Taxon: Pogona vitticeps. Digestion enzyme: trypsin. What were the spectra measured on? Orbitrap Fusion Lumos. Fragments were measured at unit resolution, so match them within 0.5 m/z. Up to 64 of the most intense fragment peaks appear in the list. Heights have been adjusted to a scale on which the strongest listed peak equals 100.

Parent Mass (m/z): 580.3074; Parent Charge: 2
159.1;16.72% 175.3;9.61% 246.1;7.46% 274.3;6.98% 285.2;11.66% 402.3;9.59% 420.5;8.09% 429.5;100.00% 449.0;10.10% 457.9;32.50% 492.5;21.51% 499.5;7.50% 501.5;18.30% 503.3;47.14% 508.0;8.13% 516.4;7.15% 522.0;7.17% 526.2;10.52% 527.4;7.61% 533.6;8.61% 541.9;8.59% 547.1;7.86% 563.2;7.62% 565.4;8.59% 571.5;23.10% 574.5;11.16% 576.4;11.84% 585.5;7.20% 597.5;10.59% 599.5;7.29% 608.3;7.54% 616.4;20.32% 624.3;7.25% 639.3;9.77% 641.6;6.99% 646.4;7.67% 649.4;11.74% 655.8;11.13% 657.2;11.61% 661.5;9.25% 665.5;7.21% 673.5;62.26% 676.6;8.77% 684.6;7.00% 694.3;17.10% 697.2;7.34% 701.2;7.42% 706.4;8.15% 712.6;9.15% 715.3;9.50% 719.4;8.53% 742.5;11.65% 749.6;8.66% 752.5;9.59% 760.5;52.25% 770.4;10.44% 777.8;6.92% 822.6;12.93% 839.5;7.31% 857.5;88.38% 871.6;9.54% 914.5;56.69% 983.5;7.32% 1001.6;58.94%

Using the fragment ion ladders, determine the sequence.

Neutral precursor mass: 1158.600 Da, from m/z 580.3074 at charge 2+.

Reading from the C-terminal end, the y series starts at water plus a proton (19.018):
y1 175.3: +156.3 = R
y2 274.3: +99.0 = V
y3 402.3: +128.0 = K/Q
y4 503.3: +101.0 = T
y5 616.4: +113.1 = L/I
y6 673.5: +57.1 = G
y7 760.5: +87.0 = S
y8 857.5: +97.0 = P
y9 914.5: +57.0 = G
y10 1001.6: +87.1 = S
MH+ exceeds the last y ion by 158.0, corresponding to a gap that could be A + S, or G + T

Starting from a proton (1.007), the b series reads from the N-terminus:
b2 159.1: +158.1 = a gap that could be A + S, or G + T
b3 246.1: +87.0 = S
b ion 657.2: +411.1 = unidentified residues

Sequence with mass gaps: [158.1]SGPSGLT(K/Q)VR. I and L are not distinguished.

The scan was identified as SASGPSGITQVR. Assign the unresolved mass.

- SA: calculated 158.069, observed 158.1
Total: 1158.599 Da calculated, 1158.600 Da from the precursor.

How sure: 0.99
Peaks accounted for: 429.5 -> y8++ | 857.5 -> y8 | 673.5 -> y6 | 1001.6 -> y10 | 914.5 -> y9 | 760.5 -> y7 | 503.3 -> y4 | 457.9 -> y9++ | 571.5 -> precursor-H2O++ | 616.4 -> y5 | 501.5 -> y10++ | 159.1 -> b2 | 285.2 -> b4-H2O | 742.5 -> y7-H2O | 657.2 -> b8 | 526.2 -> b7-H2O | 639.3 -> b8-H2O | 175.3 -> y1 | 402.3 -> y3 | 246.1 -> b3 | 983.5 -> y10-H2O | 839.5 -> y8-H2O | 599.5 -> y5-NH3 | 274.3 -> y2